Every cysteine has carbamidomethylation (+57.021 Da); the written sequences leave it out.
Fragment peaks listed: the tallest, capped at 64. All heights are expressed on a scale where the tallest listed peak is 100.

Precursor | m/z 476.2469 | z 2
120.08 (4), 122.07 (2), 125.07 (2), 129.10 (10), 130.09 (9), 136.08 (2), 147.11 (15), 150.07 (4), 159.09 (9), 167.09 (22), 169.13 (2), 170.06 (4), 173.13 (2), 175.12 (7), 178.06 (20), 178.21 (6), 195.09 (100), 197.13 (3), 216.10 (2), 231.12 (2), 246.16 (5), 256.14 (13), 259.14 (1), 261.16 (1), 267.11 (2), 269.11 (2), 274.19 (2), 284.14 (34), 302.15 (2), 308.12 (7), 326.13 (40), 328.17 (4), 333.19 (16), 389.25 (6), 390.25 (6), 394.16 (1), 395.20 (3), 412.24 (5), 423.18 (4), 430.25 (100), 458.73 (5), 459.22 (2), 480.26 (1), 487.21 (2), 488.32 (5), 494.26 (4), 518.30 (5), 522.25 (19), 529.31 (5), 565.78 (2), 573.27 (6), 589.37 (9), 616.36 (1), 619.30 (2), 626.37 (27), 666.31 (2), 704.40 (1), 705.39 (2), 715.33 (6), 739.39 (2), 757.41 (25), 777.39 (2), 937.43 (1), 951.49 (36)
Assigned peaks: [(147.11, "y1 +K"), (333.19, "y2 +W"), (430.25, "y3 +P"), (529.31, "y4 +V"), (626.37, "y5 +P"), (757.41, "y6 +M"), (195.09, "b2 +GH"), (326.13, "b3 +M"), (423.18, "b4 +P"), (522.25, "b5 +V"), (619.30, "b6 +P"), (129.10, "y1-H2O"), (130.09, "y1-NH3"), (412.24, "y3-H2O"), (308.12, "b3-H2O"), (167.09, "a2"), (494.26, "a5"), (951.49, "precursor"), (169.13, "internal PV-CO"), (197.13, "internal PV"), (256.14, "internal PW-CO"), (269.11, "internal HM"), (284.14, "internal PW"), (328.17, "internal MPV"), (480.26, "internal PVPW"), (159.09, "imm W")]
Sequence: GHMPVPWK
Certainty: 0.99
Also possible: n/a
Molecular formula: C45H66N12O9S
Theoretical neutral mass: 950.4796 Da
Share of listed intensity explained: 79%
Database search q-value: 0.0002
From protein: Sialin (LOC113497885, A0A7E5VYQ2)
Location: 231-238
Neutral mass: 950.479 Da

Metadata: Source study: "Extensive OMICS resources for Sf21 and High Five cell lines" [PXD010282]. Organisms in this study: Spodoptera frugiperda and Trichoplusia ni. The sample: strain: High Five; material: cells; extract: tryptic peptides, high pH reversed-phase prefractionated; method: MaxQuant Andromeda peak list, HCD FTMS. Enzymatic digestion was performed using trypsin. The peak lists were processed by MaxQuant, which moves fragments of known charge to their 1+ m/z.